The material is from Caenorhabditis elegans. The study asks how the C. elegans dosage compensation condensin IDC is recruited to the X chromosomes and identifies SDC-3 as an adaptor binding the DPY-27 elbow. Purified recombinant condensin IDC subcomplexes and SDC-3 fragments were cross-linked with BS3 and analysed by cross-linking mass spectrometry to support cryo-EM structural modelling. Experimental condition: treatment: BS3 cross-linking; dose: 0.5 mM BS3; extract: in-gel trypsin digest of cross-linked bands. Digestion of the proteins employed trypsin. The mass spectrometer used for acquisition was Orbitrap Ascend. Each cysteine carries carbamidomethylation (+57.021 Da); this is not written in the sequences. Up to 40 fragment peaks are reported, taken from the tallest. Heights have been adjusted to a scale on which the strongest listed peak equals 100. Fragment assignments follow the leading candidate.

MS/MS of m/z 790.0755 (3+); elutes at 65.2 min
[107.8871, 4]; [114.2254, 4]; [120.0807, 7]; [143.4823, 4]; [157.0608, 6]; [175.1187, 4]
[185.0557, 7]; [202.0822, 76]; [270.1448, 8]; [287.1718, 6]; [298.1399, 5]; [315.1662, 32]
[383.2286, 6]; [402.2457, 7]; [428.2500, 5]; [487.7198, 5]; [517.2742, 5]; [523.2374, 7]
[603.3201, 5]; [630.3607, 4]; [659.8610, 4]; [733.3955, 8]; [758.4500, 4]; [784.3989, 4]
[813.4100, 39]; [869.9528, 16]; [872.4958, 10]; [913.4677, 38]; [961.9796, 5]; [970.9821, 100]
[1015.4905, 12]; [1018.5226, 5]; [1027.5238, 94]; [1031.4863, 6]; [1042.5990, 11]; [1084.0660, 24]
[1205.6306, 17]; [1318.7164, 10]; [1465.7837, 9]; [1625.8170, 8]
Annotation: 175.1187 = y1 +R, 402.2457 = y3 +NI, 517.2742 = y4 +D, 630.3607 = y5 +L, 758.4500 = y6 +K, 872.4958 = y7 +N, 1042.5990 = y9 +GI, 1205.6306 = y10 +M[Dioxidation], 603.3201 = y10++, 1318.7164 = y11 +I, 659.8610 = y11++, 1465.7837 = y12 +F, 733.3955 = y12++, 1625.8170 = y13 +C, 813.4100 = y13++, 869.9528 = y14++ +I, 913.4677 = y15++ +S, 970.9821 = y16++ +D, 1027.5238 = y17++ +L, 1084.0660 = y18++ +I, 202.0822 = b2 +SN, 315.1662 = b3 +I, 428.2500 = b4 +L, 961.9796 = y16-H2O++, 1018.5226 = y17-H2O++, 185.0557 = b2-NH3, 298.1399 = b3-NH3, 287.1718 = a3, 784.3989 = precursor-NH3+++, 120.0807 = imm(F)
Peptide call: SNILDSICFIM[Dioxidation]GINKLDNIR - 0.90
Elemental formula: C101H170N28O33S2
Mass error: +5.1 ppm
Matched intensity: 90%
Species: Caenorhabditis elegans
Observed mass: 2367.205 Da
Stretches of unproven order: S1-N2, G12-I13, N18-I19